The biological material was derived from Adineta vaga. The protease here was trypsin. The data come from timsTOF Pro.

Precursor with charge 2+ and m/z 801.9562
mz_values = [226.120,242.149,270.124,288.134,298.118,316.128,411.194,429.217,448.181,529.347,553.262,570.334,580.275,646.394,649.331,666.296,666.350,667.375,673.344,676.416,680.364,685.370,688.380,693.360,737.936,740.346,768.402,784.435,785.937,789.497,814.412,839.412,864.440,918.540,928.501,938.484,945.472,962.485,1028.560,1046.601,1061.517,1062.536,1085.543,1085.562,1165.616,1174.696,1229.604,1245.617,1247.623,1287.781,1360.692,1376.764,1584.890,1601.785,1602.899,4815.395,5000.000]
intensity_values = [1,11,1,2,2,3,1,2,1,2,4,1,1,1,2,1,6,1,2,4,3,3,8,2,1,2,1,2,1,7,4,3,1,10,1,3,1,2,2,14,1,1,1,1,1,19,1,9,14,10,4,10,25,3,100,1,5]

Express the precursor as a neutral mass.
The value is 1601.898 Da, the product of (m/z − 1.00728) and 2.

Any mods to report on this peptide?
No, none to report.

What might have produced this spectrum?
#1 EWIKQEIFQLLR - almost certain, 99%

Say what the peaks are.
a2 288.134, b2-H2O 298.118, b2 316.128, b3 429.217, y4 529.347, y5 676.416, b5 685.370, y6 789.497, b6 814.412, y7 918.540, y8 1046.601, y9 1174.696, y10 1287.781, prec 1602.899

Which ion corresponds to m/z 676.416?
m/z 676.416, ion y5, the last 5 residues (FQLLR), charge 1+.